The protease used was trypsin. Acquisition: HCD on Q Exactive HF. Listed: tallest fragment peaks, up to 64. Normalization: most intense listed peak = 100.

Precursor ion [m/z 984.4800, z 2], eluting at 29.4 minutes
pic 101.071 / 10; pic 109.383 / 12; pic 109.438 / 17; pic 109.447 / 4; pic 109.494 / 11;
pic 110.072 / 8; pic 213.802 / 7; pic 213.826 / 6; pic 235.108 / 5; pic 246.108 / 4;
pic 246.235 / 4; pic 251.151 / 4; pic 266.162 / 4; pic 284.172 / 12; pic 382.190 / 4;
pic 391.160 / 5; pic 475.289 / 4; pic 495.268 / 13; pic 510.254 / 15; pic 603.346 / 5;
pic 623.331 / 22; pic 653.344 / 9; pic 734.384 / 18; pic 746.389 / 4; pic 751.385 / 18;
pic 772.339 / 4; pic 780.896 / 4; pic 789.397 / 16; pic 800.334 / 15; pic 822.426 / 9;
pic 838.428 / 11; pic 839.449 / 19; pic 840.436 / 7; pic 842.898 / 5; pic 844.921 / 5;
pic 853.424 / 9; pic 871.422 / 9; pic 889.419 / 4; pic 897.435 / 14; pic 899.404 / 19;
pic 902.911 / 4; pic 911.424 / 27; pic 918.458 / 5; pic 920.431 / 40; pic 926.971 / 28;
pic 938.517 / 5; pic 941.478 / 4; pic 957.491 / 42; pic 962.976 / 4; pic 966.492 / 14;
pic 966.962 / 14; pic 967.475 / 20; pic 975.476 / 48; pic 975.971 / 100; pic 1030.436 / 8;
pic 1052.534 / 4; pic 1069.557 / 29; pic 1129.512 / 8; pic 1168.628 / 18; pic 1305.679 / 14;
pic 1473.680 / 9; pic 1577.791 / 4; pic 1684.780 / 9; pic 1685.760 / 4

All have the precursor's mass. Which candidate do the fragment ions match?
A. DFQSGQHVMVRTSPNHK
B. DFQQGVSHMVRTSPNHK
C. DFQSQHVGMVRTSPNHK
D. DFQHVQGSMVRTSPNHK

Answer: A

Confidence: very high
Labelled peaks:
101.071 → imm. Q
110.072 → imm. H
235.108 → a2
266.162 → y2-H2O
284.172 → y2
391.160 → b3
495.268 → y4
653.344 → y11 2+
772.339 → a7
780.896 → y14-NH3 2+
789.397 → y14 2+
800.334 → b7
822.426 → y7-NH3
839.449 → y7
842.898 → b15 2+
844.921 → y15-NH3 2+
853.424 → y15 2+
899.404 → b8
902.911 → b16-NH3 2+
911.424 → b16 2+
918.458 → y16-NH3 2+
926.971 → y16 2+
938.517 → y8
975.476 → prec-H2O 2+
975.971 → prec-NH3 2+
1030.436 → b9
1052.534 → y9-NH3
1069.557 → y9
1129.512 → b10
1168.628 → y10
1305.679 → y11
1473.680 → b13
1577.791 → y14
1684.780 → b15